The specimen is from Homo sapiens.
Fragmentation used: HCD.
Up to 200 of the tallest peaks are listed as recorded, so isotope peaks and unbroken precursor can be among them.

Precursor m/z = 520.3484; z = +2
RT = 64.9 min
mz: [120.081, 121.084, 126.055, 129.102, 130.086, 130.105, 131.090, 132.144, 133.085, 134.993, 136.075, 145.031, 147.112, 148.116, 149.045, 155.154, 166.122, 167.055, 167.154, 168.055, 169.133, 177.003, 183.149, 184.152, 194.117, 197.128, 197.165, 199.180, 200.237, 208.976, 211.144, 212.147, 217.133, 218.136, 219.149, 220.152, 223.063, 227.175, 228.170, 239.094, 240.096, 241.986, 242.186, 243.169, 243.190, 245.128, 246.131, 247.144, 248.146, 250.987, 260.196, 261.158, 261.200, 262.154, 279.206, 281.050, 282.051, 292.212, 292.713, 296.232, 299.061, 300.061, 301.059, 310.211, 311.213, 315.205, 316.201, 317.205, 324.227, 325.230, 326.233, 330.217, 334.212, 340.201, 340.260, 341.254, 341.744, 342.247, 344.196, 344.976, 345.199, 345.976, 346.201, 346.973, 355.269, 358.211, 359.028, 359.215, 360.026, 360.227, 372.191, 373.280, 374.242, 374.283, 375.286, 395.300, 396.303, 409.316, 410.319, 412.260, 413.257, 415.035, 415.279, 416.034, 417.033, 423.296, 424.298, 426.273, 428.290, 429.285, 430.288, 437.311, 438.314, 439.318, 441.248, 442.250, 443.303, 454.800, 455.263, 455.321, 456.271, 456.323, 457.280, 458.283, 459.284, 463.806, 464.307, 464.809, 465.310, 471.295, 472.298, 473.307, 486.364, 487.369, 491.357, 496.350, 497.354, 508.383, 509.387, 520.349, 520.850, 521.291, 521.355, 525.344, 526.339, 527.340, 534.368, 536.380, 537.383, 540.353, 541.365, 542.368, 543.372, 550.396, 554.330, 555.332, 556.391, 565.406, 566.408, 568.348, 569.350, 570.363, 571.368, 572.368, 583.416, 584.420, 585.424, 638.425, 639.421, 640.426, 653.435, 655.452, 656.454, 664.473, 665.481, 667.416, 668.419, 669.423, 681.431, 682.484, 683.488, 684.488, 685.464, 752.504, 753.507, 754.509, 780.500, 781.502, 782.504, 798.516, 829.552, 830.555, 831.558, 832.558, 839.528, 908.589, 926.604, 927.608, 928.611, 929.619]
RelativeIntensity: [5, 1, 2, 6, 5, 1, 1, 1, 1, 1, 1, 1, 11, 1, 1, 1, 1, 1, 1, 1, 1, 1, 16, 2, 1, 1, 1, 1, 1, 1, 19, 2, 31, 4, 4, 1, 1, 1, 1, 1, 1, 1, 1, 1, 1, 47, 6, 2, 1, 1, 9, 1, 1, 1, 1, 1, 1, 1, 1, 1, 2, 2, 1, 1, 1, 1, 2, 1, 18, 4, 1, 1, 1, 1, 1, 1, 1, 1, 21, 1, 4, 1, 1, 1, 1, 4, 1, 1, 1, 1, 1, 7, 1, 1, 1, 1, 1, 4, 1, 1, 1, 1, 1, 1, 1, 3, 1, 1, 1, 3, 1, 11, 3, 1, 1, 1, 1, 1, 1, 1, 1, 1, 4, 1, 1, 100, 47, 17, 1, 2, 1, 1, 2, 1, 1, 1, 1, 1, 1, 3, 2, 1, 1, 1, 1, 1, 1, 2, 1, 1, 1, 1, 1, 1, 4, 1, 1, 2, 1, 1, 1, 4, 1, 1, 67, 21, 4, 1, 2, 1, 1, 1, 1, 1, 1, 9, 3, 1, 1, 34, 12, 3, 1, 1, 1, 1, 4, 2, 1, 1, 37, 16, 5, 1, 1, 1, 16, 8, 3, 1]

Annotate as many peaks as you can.
120.081	F immonium
121.084	F immonium+i
129.102	y(1)-H2O
130.086	y(1)-NH3
130.105	y(1)-H2O+i
131.090	y(1)-NH3+i
147.112	y(1)
148.116	y(1)+i
169.133	int VP-CO
183.149	a(2)
184.152	a(2)+i
197.128	int VP
199.180	int LI-CO
211.144	b(2)
212.147	b(2)+i
217.133	int PF-CO
218.136	int PF-CO+i
219.149	int FV-CO
220.152	int FV-CO+i
227.175	int LI
242.186	y(2)-H2O
243.169	y(2)-NH3
243.190	y(2)-H2O+i
245.128	int PF
246.131	int PF+i
247.144	int FV
248.146	int FV+i
260.196	y(2)
261.200	y(2)+i
292.212	y(5)^2
292.713	y(5)^2+i
310.211	int VPL
311.213	int VPL+i
324.227	int PLI
325.230	int PLI+i
326.233	int PLI+2i
330.217	a(3)
340.201	b(3)-H2O
340.260	int LIL
341.744	y(6)^2
342.247	y(6)^2+i
344.196	int PFV
345.199	int PFV+i
346.201	int PFV+2i
355.269	y(3)-H2O
358.211	b(3)
359.215	b(3)+i
373.280	y(3)
374.283	y(3)+i
375.286	y(3)+2i
415.279	y(7)^2
423.296	int VPLI
424.298	int VPLI+i
429.285	a(4)
430.288	a(4)+i
437.311	int PLIL
438.314	int PLIL+i
439.318	int PLIL+2i
441.248	int PFVP
442.250	int PFVP+i
457.280	b(4)
458.283	b(4)+i
459.284	b(4)+2i
463.806	y(8)^2
464.307	y(8)^2+i
464.809	y(8)^2+2i
465.310	y(8)^2+3i
486.364	y(4)
487.369	y(4)+i
520.349	precursor^2
520.850	precursor^2+i
521.355	precursor^2+2i
526.339	a(5)
527.340	a(5)+i
554.330	b(5)
555.332	b(5)+i
583.416	y(5)
584.420	y(5)+i
585.424	y(5)+2i
639.421	a(6)
640.426	a(6)+i
667.416	b(6)
668.419	b(6)+i
669.423	b(6)+2i
682.484	y(6)
683.488	y(6)+i
684.488	y(6)+2i
752.504	a(7)
753.507	a(7)+i
754.509	a(7)+2i
780.500	b(7)
781.502	b(7)+i
782.504	b(7)+2i
829.552	y(7)
830.555	y(7)+i
831.558	y(7)+2i
832.558	y(7)+3i
926.604	y(8)
927.608	y(8)+i
928.611	y(8)+2i
929.619	y(8)+3i

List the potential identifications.
IPFVPLILK (99%)